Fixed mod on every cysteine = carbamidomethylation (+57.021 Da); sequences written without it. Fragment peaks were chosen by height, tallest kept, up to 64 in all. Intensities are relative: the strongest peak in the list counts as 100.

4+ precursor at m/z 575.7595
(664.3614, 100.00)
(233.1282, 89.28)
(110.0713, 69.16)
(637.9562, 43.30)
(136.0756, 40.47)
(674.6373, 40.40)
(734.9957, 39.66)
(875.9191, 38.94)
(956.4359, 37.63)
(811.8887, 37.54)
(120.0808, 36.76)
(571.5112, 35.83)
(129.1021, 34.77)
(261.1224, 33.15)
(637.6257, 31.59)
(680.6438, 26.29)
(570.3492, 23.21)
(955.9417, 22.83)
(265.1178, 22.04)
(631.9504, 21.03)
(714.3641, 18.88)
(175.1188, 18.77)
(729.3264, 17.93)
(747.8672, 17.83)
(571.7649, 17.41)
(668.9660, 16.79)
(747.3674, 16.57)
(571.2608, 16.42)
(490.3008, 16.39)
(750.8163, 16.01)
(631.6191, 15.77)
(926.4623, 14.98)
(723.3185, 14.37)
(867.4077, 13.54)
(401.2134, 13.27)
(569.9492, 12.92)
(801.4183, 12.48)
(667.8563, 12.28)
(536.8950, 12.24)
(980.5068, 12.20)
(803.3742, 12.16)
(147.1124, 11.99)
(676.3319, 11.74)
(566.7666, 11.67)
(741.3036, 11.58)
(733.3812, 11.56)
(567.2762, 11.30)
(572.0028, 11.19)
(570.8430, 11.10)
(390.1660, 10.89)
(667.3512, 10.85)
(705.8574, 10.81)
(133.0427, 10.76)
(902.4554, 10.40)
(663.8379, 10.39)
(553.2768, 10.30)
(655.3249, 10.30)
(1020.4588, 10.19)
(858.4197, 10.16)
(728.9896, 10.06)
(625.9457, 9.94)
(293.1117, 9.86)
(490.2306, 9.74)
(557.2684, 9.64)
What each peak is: 110.07 [imm(H)] | 120.08 [imm(F)] | 133.04 [imm(C(cam))] | 136.08 [imm(Y)] | 175.12 [y1] | 233.13 [a2] | 261.12 [b2] | 265.12 [internal YE-CO] | 293.11 [internal YE] | 390.17 [b3] | 401.21 [y7++] | 490.30 [y4] | 571.26 [parent-H2O++++] | 571.51 [parent-NH3++++] | 571.76 [parent-NH3++++ 13C] | 637.63 [y16+++] | 637.96 [y16+++ 13C] | 664.36 [y6] | 667.35 [y12++] | 667.86 [y12++ 13C] | 680.64 [y17+++] | 735.00 [y18+++] | 741.30 [b12-H2O++] | 747.37 [y13++] | 747.87 [y13++ 13C] | 801.42 [y7] | 803.37 [y14-NH3++] | 811.89 [y14++] | 867.41 [y15-NH3++] | 875.92 [y15++] | 955.94 [y16++] | 956.44 [y16++ 13C] | 1020.46 [y17++]
Proposed peptide: PYECQECGRAFTHSSTLTR (prob. 99%)
PTMs: only the fixed ones; Formula: C95H146N30O33S2; Monoisotopic mass: 2299.0110 Da; Precursor mass error: -0.9 ppm; Share of listed intensity explained: 67%; Observed mass: 2299.009 Da

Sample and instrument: Sample details: run type: standard. For these spectra the fragmentation method was HCD. Origin: chemical peptide synthesis.